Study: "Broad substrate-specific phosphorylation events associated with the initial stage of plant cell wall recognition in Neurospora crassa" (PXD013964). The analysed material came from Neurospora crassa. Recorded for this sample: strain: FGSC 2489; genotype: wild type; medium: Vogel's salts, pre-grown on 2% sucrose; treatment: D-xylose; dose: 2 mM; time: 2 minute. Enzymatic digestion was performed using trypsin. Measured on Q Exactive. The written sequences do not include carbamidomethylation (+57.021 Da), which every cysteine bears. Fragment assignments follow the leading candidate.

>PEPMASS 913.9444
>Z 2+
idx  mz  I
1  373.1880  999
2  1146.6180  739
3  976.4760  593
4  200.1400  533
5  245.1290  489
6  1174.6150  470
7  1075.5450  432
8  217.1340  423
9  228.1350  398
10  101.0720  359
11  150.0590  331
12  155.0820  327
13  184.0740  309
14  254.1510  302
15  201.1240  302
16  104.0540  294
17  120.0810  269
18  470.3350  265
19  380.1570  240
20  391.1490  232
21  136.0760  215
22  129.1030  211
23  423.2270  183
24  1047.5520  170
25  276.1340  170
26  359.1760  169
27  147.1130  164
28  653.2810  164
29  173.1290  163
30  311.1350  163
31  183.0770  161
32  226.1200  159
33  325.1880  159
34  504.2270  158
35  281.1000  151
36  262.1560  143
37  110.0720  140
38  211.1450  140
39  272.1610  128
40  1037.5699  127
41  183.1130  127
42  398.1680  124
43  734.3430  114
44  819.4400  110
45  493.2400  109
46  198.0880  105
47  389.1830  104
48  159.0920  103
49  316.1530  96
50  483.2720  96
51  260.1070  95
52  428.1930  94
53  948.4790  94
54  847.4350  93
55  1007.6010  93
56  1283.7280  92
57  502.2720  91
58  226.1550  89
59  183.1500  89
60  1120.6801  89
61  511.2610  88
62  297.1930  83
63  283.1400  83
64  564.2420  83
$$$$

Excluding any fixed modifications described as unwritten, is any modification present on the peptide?
No, none to report.

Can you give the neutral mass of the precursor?
It is 1825.874 Da, since (m/z − 1.00728) × 2 gives that value.

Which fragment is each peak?
y1 +M = 150.0590, y2 +M = 281.1000, y5 +PFQ = 653.2810, b4 = 564.2420, b6 +LG = 734.3430, b7 +I = 847.4350, b8 +E = 976.4760, b9 +V = 1075.5450, b10 +V = 1174.6150, y3-H2O = 391.1490, a7 = 819.4400, a8 = 948.4790, a9 = 1047.5520, a10 = 1146.6180, PFQ internal = 373.1880, PFQM internal = 504.2270, immonium Q = 101.0720, immonium M = 104.0540, immonium F = 120.0810, immonium Y = 136.0760

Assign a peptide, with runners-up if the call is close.
YRDELGIEVVPFQMM (confidence 0.99)

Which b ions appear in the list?
b4, b6, b7, b8, b9 and b10.

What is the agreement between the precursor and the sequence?
The calculated m/z comes out at 913.9444, for an error of 0.0 ppm.

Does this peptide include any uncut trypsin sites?
Total missed: 1 (after R2).

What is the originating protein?
Sulfate adenylyltransferase (cys-11, Q7SE75), residues 319 to 333.